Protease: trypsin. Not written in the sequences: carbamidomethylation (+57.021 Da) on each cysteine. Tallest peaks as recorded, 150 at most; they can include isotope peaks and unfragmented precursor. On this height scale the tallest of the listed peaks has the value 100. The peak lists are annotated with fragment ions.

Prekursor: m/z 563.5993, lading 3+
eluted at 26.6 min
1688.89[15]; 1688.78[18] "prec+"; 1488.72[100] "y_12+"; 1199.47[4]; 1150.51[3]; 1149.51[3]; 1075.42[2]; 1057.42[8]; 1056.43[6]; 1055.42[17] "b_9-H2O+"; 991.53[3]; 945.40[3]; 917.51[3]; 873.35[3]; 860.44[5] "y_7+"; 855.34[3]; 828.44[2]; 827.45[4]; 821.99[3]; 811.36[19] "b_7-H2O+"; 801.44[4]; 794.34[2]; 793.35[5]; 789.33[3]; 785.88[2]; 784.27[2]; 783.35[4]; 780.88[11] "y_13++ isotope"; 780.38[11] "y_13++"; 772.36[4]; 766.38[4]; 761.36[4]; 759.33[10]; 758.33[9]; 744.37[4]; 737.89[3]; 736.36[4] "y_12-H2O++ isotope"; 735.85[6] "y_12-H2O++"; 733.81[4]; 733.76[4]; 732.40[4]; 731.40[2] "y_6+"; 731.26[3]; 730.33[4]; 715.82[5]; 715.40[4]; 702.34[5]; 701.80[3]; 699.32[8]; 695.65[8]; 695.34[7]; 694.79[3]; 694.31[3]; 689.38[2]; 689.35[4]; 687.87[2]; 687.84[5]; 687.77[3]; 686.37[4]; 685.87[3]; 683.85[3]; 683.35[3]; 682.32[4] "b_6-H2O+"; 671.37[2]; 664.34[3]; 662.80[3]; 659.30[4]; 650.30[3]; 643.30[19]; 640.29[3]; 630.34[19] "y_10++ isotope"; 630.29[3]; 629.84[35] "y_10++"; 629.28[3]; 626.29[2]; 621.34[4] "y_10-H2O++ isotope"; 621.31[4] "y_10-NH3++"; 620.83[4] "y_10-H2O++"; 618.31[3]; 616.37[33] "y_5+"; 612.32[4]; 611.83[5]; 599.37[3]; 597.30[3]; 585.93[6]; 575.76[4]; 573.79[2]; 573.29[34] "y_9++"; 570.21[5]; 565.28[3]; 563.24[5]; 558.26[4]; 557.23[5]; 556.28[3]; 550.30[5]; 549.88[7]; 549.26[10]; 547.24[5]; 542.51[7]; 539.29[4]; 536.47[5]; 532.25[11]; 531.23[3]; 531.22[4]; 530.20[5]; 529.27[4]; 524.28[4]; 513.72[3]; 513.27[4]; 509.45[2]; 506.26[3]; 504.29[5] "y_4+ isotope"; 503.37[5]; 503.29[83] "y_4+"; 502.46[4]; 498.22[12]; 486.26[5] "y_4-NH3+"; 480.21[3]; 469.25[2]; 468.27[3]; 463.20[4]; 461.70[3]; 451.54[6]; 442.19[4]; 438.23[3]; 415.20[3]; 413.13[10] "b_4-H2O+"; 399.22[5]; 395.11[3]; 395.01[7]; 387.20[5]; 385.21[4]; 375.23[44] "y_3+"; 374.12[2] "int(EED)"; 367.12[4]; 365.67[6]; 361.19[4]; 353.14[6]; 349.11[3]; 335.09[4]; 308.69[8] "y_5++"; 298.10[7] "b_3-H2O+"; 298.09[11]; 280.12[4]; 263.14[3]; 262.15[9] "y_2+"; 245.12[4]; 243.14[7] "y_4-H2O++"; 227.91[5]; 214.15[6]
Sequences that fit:
* EADDIREEDIQISR [very strong]
Molecular formula: C68H113N21O29
Calculated mass: 1687.8013 Da
Mass error: -14.9 ppm
Matched intensity: 48%
Stretches of unproven order: R6-E7, S13-R14